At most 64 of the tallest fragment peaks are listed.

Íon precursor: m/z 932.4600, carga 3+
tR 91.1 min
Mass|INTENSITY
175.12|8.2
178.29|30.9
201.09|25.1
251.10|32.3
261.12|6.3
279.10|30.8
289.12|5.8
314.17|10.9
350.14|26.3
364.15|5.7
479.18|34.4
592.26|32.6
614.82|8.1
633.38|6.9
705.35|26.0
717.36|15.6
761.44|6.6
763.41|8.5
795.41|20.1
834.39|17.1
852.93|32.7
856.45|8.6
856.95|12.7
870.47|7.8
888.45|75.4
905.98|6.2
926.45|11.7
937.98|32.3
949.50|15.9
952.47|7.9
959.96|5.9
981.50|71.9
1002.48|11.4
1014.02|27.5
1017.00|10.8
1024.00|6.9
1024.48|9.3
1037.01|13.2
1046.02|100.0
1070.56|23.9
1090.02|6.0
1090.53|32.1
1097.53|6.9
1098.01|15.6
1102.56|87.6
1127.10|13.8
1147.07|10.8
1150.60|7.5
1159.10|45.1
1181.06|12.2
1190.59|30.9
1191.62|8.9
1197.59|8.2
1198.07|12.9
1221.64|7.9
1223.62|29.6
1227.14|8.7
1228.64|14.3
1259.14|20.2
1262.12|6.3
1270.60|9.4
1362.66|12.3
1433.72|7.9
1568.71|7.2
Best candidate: DYAELLESVADRPDAEM[Oxidation]LQTMLLR (prob. 0.99)
Mods: oxidation on M17 | Molecular formula: C119H195N31O42S2 | Precursor error: +2.3 ppm | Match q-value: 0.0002 | Protein match: Ribonuclease R (rnr, P21499) | Order taken from the database: D1-Y2, P13-D14, E16-L18, T20-L23
Fragment ions:
1046.02 y18^2
1102.56 y19^2
888.45 y15^2
981.50 y17^2
1159.10 y20^2
479.18 b4
852.93 y14^2
592.26 b5
251.10 a2
937.98 y16^2
279.10 b2
1223.62 y21^2
1014.02 y18-64^2
350.14 b3
705.35 b6
201.09 internal-AE
1070.56 y19-64^2
1259.14 y22^2
795.41 y13^2
834.39 b7
949.50 y17-64^2
717.36 y12^2
1127.10 y20-64^2
1037.01 y18-18^2
856.95 y15-64^2 M+1
1362.66 b12
926.45 precursor-18^3
1002.48 b9-18
314.17 internal-AEL
1191.62 y21-64^2
1227.14 y22-64^2
856.45 y15-64^2
763.41 y13-64^2
175.12 y1
1433.72 y12
1221.64 y10
1150.60 y9
633.38 y5
761.44 y6
905.98 y16-64^2
364.15 internal-YAE

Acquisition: The sample derives from Escherichia coli. The study examines how the 30S ribosomal subunit is recruited to mRNAs by ribosomal protein bS1 and RNA polymerase, combining cryo-EM, single-molecule fluorescence and whole-cell cross-linking mass spectrometry. These runs are peptide size-exclusion fractions of one cross-linked E. coli sample enriched by RNA polymerase (RpoB) pull-down, each injected once or twice. Sample conditions: fraction: peptide SEC fraction 7. Proteins were digested with trypsin. Fragmentation by HCD; spectra measured on Orbitrap Fusion Lumos.